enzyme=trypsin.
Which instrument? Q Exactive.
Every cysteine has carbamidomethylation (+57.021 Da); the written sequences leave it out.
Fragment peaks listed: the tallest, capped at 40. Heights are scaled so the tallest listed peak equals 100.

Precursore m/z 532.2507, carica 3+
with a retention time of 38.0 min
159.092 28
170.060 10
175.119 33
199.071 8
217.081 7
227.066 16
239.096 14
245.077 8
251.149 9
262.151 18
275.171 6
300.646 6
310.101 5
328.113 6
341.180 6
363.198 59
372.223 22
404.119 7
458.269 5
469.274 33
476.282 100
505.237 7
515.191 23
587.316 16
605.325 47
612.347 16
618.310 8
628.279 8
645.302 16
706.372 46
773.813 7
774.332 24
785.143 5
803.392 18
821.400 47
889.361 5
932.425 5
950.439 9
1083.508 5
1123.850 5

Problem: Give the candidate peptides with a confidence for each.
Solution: KCDQLEDTELTSR, 99%

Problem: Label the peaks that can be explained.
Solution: 175.12 [y1], 199.07 [DT-H2O internal], 217.08 [DT internal], 227.07 [ED-H2O internal], 245.08 [ED internal], 262.15 [y2], 363.20 [y3], 458.27 [y4-H2O], 476.28 [y4], 515.19 [b4-NH3], 587.32 [y5-H2O], 605.33 [y5], 628.28 [b5-NH3], 645.30 [b5], 706.37 [y6], 803.39 [y7-H2O], 821.40 [y7], 932.43 [y8-H2O], 950.44 [y8]

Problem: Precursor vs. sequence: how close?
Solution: Computed m/z 532.2508, giving -0.1 ppm error.

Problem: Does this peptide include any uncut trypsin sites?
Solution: missed=1; after K1.